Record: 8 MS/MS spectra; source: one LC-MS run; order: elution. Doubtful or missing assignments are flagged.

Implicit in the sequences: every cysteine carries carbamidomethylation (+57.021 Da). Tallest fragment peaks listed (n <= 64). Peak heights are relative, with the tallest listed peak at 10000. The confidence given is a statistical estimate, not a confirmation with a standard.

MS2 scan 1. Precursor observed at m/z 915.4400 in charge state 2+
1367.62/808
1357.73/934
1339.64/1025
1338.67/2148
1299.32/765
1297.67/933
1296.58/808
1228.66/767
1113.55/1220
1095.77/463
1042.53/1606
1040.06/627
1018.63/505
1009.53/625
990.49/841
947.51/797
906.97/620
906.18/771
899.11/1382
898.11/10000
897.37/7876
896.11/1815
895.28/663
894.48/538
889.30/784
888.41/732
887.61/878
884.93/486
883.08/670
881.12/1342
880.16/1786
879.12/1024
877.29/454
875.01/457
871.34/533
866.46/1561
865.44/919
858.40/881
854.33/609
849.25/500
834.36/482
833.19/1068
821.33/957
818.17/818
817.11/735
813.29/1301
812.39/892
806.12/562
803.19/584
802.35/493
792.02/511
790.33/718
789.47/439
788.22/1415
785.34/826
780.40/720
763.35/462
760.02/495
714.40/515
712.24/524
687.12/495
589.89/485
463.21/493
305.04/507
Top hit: FSQEPKPIDWEYYK
P(correct): 90%
Calculated monoisotopic mass: 1828.8672 Da
Explained intensity: 10%
Bonds covered: 5 of 13
Neutral mass: 1828.865 Da
Marked peaks:
1367.62/808 unknown
1357.73/934 b11
1339.64/1025 unknown
1338.67/2148 y10
1299.32/765 unknown
1297.67/933 unknown
1296.58/808 unknown
1228.66/767 b10
1113.55/1220 y8
1095.77/463 unknown
1042.53/1606 b9
1040.06/627 unknown
1018.63/505 unknown
1009.53/625 unknown
990.49/841 unknown
947.51/797 unknown
906.97/620 unknown
906.18/771 unknown
899.11/1382 unknown
898.11/10000 unknown
897.37/7876 unknown
896.11/1815 unknown
895.28/663 unknown
894.48/538 unknown
889.30/784 unknown
888.41/732 unknown
887.61/878 unknown
884.93/486 unknown
883.08/670 unknown
881.12/1342 unknown
880.16/1786 unknown
879.12/1024 unknown
877.29/454 unknown
875.01/457 unknown
871.34/533 unknown
866.46/1561 unknown
865.44/919 unknown
858.40/881 unknown
854.33/609 unknown
849.25/500 unknown
834.36/482 unknown
833.19/1068 unknown
821.33/957 unknown
818.17/818 unknown
817.11/735 unknown
813.29/1301 unknown
812.39/892 unknown
806.12/562 unknown
803.19/584 unknown
802.35/493 unknown
792.02/511 unknown
790.33/718 unknown
789.47/439 unknown
788.22/1415 unknown
785.34/826 unknown
780.40/720 unknown
763.35/462 unknown
760.02/495 unknown
714.40/515 unknown
712.24/524 unknown
687.12/495 unknown
589.89/485 unknown
463.21/493 unknown
305.04/507 unknown

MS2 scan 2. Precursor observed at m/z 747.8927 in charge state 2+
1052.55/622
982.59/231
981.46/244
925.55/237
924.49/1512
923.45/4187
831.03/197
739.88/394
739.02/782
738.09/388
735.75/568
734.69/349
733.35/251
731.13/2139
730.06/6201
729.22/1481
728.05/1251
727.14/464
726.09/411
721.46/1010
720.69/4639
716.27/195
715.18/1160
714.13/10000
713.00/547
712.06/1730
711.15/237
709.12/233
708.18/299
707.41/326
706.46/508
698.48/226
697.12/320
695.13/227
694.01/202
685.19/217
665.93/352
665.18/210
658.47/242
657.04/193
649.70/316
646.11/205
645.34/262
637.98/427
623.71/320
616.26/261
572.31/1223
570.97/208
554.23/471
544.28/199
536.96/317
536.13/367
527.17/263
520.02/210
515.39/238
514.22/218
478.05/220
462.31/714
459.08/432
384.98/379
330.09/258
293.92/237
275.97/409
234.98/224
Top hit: ISEIEPPTNPLER
P(correct): 40%
Neutral mass: 1493.771 Da
Marked peaks:
1052.55/622 y9
982.59/231 unknown
981.46/244 b9
925.55/237 unknown
924.49/1512 y8 iso1
923.45/4187 y8
831.03/197 unknown
739.88/394 unknown
739.02/782 unknown
738.09/388 unknown
735.75/568 unknown
734.69/349 unknown
733.35/251 unknown
731.13/2139 unknown
730.06/6201 unknown
729.22/1481 y6
728.05/1251 unknown
727.14/464 unknown
726.09/411 unknown
721.46/1010 unknown
720.69/4639 unknown
716.27/195 unknown
715.18/1160 unknown
714.13/10000 unknown
713.00/547 unknown
712.06/1730 unknown
711.15/237 unknown
709.12/233 unknown
708.18/299 unknown
707.41/326 unknown
706.46/508 unknown
698.48/226 unknown
697.12/320 unknown
695.13/227 unknown
694.01/202 unknown
685.19/217 unknown
665.93/352 unknown
665.18/210 unknown
658.47/242 unknown
657.04/193 unknown
649.70/316 unknown
646.11/205 unknown
645.34/262 unknown
637.98/427 unknown
623.71/320 unknown
616.26/261 unknown
572.31/1223 b5
570.97/208 unknown
554.23/471 b5-H2O
544.28/199 a5
536.96/317 unknown
536.13/367 unknown
527.17/263 unknown
520.02/210 unknown
515.39/238 unknown
514.22/218 y4
478.05/220 unknown
462.31/714 unknown
459.08/432 unknown
384.98/379 unknown
330.09/258 b3
293.92/237 unknown
275.97/409 unknown
234.98/224 unknown

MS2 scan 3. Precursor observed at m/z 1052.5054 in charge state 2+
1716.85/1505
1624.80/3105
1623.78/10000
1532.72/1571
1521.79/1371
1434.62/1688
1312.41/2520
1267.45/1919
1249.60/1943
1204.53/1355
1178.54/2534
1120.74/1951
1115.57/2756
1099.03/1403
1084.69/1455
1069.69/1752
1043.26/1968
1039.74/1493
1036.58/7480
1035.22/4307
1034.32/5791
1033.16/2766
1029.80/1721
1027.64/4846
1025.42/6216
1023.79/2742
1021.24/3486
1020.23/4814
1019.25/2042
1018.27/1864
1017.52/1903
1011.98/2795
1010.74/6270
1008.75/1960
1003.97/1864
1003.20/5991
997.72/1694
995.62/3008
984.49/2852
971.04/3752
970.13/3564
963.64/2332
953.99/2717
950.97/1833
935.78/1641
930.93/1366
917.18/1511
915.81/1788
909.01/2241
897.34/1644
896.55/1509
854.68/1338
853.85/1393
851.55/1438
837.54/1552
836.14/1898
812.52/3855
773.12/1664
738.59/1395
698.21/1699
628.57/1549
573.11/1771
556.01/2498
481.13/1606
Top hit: LGYM[+15.9949]PYNAQSEEFGIAGLK
P(correct): 90%
Calculated monoisotopic mass: 2102.9983 Da
Explained intensity: 21%
Bonds covered: 5 of 18
Neutral mass: 2102.996 Da
Marked peaks:
1716.85/1505 b15
1624.80/3105 y15 iso1
1623.78/10000 y15
1532.72/1571 unknown
1521.79/1371 unknown
1434.62/1688 unknown
1312.41/2520 unknown
1267.45/1919 unknown
1249.60/1943 y12
1204.53/1355 unknown
1178.54/2534 y11
1120.74/1951 unknown
1115.57/2756 unknown
1099.03/1403 unknown
1084.69/1455 unknown
1069.69/1752 unknown
1043.26/1968 unknown
1039.74/1493 unknown
1036.58/7480 b9-H2O
1035.22/4307 unknown
1034.32/5791 unknown
1033.16/2766 unknown
1029.80/1721 unknown
1027.64/4846 unknown
1025.42/6216 unknown
1023.79/2742 unknown
1021.24/3486 unknown
1020.23/4814 unknown
1019.25/2042 unknown
1018.27/1864 unknown
1017.52/1903 unknown
1011.98/2795 unknown
1010.74/6270 unknown
1008.75/1960 unknown
1003.97/1864 unknown
1003.20/5991 unknown
997.72/1694 unknown
995.62/3008 unknown
984.49/2852 unknown
971.04/3752 unknown
970.13/3564 unknown
963.64/2332 y9
953.99/2717 unknown
950.97/1833 unknown
935.78/1641 unknown
930.93/1366 unknown
917.18/1511 unknown
915.81/1788 unknown
909.01/2241 unknown
897.34/1644 unknown
896.55/1509 unknown
854.68/1338 unknown
853.85/1393 unknown
851.55/1438 unknown
837.54/1552 b7-H2O
836.14/1898 unknown
812.52/3855 y15++
773.12/1664 unknown
738.59/1395 unknown
698.21/1699 unknown
628.57/1549 unknown
573.11/1771 unknown
556.01/2498 unknown
481.13/1606 b4

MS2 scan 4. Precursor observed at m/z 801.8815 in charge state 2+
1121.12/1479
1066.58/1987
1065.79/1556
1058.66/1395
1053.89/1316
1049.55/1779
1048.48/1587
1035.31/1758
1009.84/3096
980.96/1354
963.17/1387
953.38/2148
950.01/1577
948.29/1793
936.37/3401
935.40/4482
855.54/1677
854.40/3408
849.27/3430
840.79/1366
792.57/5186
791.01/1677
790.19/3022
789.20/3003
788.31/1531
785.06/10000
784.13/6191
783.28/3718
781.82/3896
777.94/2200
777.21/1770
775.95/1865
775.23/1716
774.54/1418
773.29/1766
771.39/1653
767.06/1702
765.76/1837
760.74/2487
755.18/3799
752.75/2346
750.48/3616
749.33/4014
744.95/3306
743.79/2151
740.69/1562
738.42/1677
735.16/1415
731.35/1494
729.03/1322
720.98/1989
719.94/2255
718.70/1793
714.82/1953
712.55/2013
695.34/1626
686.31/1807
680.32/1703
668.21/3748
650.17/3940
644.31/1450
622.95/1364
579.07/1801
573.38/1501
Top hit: IYDYLWVAEDGMK
P(correct): 70%
Neutral mass: 1601.748 Da
Marked peaks:
1121.12/1479 unknown
1066.58/1987 unknown
1065.79/1556 unknown
1058.66/1395 unknown
1053.89/1316 unknown
1049.55/1779 unknown
1048.48/1587 y9
1035.31/1758 unknown
1009.84/3096 unknown
980.96/1354 unknown
963.17/1387 unknown
953.38/2148 b7
950.01/1577 unknown
948.29/1793 unknown
936.37/3401 y8 iso1
935.40/4482 y8
855.54/1677 b6 iso1
854.40/3408 b6
849.27/3430 unknown
840.79/1366 unknown
792.57/5186 p-H2O++
791.01/1677 unknown
790.19/3022 unknown
789.20/3003 unknown
788.31/1531 unknown
785.06/10000 unknown
784.13/6191 unknown
783.28/3718 unknown
781.82/3896 unknown
777.94/2200 unknown
777.21/1770 unknown
775.95/1865 unknown
775.23/1716 unknown
774.54/1418 unknown
773.29/1766 unknown
771.39/1653 unknown
767.06/1702 unknown
765.76/1837 unknown
760.74/2487 unknown
755.18/3799 unknown
752.75/2346 unknown
750.48/3616 unknown
749.33/4014 y7
744.95/3306 unknown
743.79/2151 unknown
740.69/1562 unknown
738.42/1677 unknown
735.16/1415 unknown
731.35/1494 unknown
729.03/1322 unknown
720.98/1989 unknown
719.94/2255 unknown
718.70/1793 unknown
714.82/1953 unknown
712.55/2013 unknown
695.34/1626 unknown
686.31/1807 unknown
680.32/1703 unknown
668.21/3748 b5
650.17/3940 y6
644.31/1450 unknown
622.95/1364 unknown
579.07/1801 y5
573.38/1501 unknown

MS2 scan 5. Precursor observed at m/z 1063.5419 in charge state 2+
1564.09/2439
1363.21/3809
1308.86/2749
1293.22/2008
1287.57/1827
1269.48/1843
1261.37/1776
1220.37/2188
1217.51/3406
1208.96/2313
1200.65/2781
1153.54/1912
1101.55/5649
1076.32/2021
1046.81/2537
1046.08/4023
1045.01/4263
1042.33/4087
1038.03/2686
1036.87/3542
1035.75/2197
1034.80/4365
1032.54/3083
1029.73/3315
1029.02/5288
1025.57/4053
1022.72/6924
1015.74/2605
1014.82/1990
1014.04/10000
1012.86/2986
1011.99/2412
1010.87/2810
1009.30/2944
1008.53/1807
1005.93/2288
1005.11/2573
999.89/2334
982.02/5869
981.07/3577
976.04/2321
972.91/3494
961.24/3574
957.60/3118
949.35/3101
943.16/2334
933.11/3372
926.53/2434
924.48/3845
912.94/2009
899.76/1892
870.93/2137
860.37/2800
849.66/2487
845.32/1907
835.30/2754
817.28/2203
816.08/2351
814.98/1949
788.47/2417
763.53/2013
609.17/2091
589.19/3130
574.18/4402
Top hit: LVGYNTDYVGAISAIEDGIR
P(correct): 80%
Neutral mass: 2125.069 Da
Marked peaks:
1564.09/2439 unknown
1363.21/3809 unknown
1308.86/2749 unknown
1293.22/2008 unknown
1287.57/1827 unknown
1269.48/1843 unknown
1261.37/1776 unknown
1220.37/2188 unknown
1217.51/3406 unknown
1208.96/2313 unknown
1200.65/2781 y12
1153.54/1912 b11
1101.55/5649 y11
1076.32/2021 unknown
1046.81/2537 unknown
1046.08/4023 unknown
1045.01/4263 unknown
1042.33/4087 unknown
1038.03/2686 unknown
1036.87/3542 unknown
1035.75/2197 unknown
1034.80/4365 unknown
1032.54/3083 unknown
1029.73/3315 unknown
1029.02/5288 unknown
1025.57/4053 b9
1022.72/6924 unknown
1015.74/2605 unknown
1014.82/1990 unknown
1014.04/10000 unknown
1012.86/2986 unknown
1011.99/2412 unknown
1010.87/2810 unknown
1009.30/2944 unknown
1008.53/1807 b9-NH3
1005.93/2288 unknown
1005.11/2573 unknown
999.89/2334 unknown
982.02/5869 unknown
981.07/3577 unknown
976.04/2321 unknown
972.91/3494 unknown
961.24/3574 unknown
957.60/3118 y18++
949.35/3101 unknown
943.16/2334 unknown
933.11/3372 unknown
926.53/2434 b8
924.48/3845 unknown
912.94/2009 unknown
899.76/1892 unknown
870.93/2137 unknown
860.37/2800 y8
849.66/2487 unknown
845.32/1907 unknown
835.30/2754 unknown
817.28/2203 unknown
816.08/2351 unknown
814.98/1949 unknown
788.47/2417 unknown
763.53/2013 b7
609.17/2091 unknown
589.19/3130 y5
574.18/4402 unknown

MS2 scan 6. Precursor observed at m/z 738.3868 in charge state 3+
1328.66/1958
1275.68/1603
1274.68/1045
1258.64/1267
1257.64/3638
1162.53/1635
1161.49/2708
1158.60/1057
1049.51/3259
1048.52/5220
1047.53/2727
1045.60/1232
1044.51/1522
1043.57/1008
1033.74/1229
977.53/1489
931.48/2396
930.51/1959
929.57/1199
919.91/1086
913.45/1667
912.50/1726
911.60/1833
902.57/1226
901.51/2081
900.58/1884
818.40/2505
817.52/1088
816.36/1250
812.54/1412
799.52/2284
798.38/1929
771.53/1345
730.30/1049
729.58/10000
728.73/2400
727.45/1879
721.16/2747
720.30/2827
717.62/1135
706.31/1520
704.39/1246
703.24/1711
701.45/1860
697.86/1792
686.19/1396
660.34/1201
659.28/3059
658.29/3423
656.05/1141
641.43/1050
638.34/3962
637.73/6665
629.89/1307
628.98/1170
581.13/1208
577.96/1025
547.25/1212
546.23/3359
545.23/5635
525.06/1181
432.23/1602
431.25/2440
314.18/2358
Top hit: WGGLGEVLGGNELIDSQLDIK
P(correct): 90%
Calculated monoisotopic mass: 2212.1376 Da
Explained intensity: 14%
Bonds covered: 9 of 20
Neutral mass: 2212.139 Da
Marked peaks:
1328.66/1958 unknown
1275.68/1603 unknown
1274.68/1045 unknown
1258.64/1267 unknown
1257.64/3638 unknown
1162.53/1635 unknown
1161.49/2708 unknown
1158.60/1057 unknown
1049.51/3259 unknown
1048.52/5220 unknown
1047.53/2727 unknown
1045.60/1232 y9 iso1
1044.51/1522 y9
1043.57/1008 unknown
1033.74/1229 unknown
977.53/1489 b19++
931.48/2396 y8
930.51/1959 unknown
929.57/1199 unknown
919.91/1086 b18++
913.45/1667 unknown
912.50/1726 unknown
911.60/1833 unknown
902.57/1226 unknown
901.51/2081 unknown
900.58/1884 y17++
818.40/2505 y7
817.52/1088 unknown
816.36/1250 unknown
812.54/1412 b8
799.52/2284 b16++
798.38/1929 unknown
771.53/1345 unknown
730.30/1049 unknown
729.58/10000 unknown
728.73/2400 unknown
727.45/1879 unknown
721.16/2747 unknown
720.30/2827 unknown
717.62/1135 unknown
706.31/1520 unknown
704.39/1246 unknown
703.24/1711 y6
701.45/1860 y13++
697.86/1792 unknown
686.19/1396 unknown
660.34/1201 unknown
659.28/3059 unknown
658.29/3423 unknown
656.05/1141 unknown
641.43/1050 unknown
638.34/3962 unknown
637.73/6665 unknown
629.89/1307 unknown
628.98/1170 unknown
581.13/1208 unknown
577.96/1025 unknown
547.25/1212 unknown
546.23/3359 unknown
545.23/5635 unknown
525.06/1181 unknown
432.23/1602 unknown
431.25/2440 unknown
314.18/2358 unknown

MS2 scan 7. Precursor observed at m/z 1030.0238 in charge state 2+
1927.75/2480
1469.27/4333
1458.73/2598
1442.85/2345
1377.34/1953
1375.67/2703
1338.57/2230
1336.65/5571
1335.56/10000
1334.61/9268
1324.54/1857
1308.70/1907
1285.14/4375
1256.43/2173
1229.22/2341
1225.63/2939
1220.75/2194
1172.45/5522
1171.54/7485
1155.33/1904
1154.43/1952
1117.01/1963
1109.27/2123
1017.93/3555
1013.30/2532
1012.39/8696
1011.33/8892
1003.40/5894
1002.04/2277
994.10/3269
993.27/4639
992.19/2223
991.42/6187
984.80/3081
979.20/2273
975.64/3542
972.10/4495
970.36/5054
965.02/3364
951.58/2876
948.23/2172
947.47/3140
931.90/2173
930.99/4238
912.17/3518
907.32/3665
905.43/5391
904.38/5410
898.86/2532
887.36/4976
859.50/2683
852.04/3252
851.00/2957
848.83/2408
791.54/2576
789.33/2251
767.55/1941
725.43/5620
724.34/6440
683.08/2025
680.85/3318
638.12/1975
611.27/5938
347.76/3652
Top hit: unidentified
Neutral mass: 2058.033 Da

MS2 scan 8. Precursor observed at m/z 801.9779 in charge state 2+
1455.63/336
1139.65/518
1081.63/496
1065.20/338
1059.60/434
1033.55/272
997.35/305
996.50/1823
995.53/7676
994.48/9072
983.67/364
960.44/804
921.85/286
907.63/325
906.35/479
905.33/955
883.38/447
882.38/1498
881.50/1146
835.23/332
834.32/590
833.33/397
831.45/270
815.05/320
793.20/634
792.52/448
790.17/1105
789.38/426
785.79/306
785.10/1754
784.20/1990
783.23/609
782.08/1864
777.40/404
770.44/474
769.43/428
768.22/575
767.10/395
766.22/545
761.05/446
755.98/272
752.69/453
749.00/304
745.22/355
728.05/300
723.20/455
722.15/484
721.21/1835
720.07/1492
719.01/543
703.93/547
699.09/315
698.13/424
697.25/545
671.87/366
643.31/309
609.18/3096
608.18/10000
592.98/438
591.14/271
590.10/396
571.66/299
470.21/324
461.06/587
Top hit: VPSFLVEFITPIIK
P(correct): 90%
Calculated monoisotopic mass: 1601.9433 Da
Explained intensity: 4%
Bonds covered: 5 of 13
Neutral mass: 1601.941 Da
Marked peaks:
1455.63/336 unknown
1139.65/518 unknown
1081.63/496 unknown
1065.20/338 unknown
1059.60/434 y9
1033.55/272 unknown
997.35/305 unknown
996.50/1823 unknown
995.53/7676 unknown
994.48/9072 unknown
983.67/364 unknown
960.44/804 y8
921.85/286 unknown
907.63/325 unknown
906.35/479 unknown
905.33/955 unknown
883.38/447 unknown
882.38/1498 unknown
881.50/1146 unknown
835.23/332 unknown
834.32/590 unknown
833.33/397 unknown
831.45/270 y7
815.05/320 unknown
793.20/634 unknown
792.52/448 unknown
790.17/1105 unknown
789.38/426 unknown
785.79/306 unknown
785.10/1754 unknown
784.20/1990 unknown
783.23/609 unknown
782.08/1864 unknown
777.40/404 unknown
770.44/474 unknown
769.43/428 unknown
768.22/575 unknown
767.10/395 unknown
766.22/545 unknown
761.05/446 unknown
755.98/272 unknown
752.69/453 unknown
749.00/304 unknown
745.22/355 unknown
728.05/300 unknown
723.20/455 unknown
722.15/484 unknown
721.21/1835 unknown
720.07/1492 unknown
719.01/543 unknown
703.93/547 y12++
699.09/315 unknown
698.13/424 unknown
697.25/545 unknown
671.87/366 unknown
643.31/309 b6
609.18/3096 unknown
608.18/10000 unknown
592.98/438 unknown
591.14/271 unknown
590.10/396 unknown
571.66/299 unknown
470.21/324 y4
461.06/587 unknown

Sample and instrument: Only two runs are present: one labelled as a control and one labelled 'PDSSalt', probably a salt treatment or a different sample type. Proteolysis: trypsin. Fragmentation mode: CID. The fragment scans are low resolution (about ±0.5 m/z).